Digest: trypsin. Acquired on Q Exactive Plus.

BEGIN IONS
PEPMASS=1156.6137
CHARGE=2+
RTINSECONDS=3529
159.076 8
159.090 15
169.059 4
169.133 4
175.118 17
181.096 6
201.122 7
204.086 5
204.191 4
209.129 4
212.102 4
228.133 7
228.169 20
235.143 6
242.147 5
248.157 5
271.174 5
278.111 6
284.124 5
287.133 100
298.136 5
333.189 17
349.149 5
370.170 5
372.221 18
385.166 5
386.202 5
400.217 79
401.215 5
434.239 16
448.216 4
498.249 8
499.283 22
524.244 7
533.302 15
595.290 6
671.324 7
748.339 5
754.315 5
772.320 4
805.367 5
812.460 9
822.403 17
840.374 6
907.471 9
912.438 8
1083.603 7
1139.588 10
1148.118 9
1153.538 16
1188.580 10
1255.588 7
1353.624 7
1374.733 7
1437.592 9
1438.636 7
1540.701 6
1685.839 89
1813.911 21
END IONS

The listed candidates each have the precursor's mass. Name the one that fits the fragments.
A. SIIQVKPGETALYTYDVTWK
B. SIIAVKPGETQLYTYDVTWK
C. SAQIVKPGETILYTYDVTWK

C fits best. How many b and y ions match? 7 for A, 6 for B and 12 for C.

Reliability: high
Fragment assignments: 333.189 y2+, 434.239 y3+, 533.302 y4+, 912.438 y7+, 1188.580 y9+, 1685.839 y14+, 1813.911 y15+, 907.471 y15++, 159.076 b2+, 287.133 b3+, 400.217 b4+, 499.283 b5+, 372.221 a4+, 1148.118 precursor-NH3++, 201.122 internal VT, 228.169 internal VK, 242.147 internal QI, 284.124 internal PGE, 385.166 internal PGET, 498.249 internal PGETI, 159.090 immonium W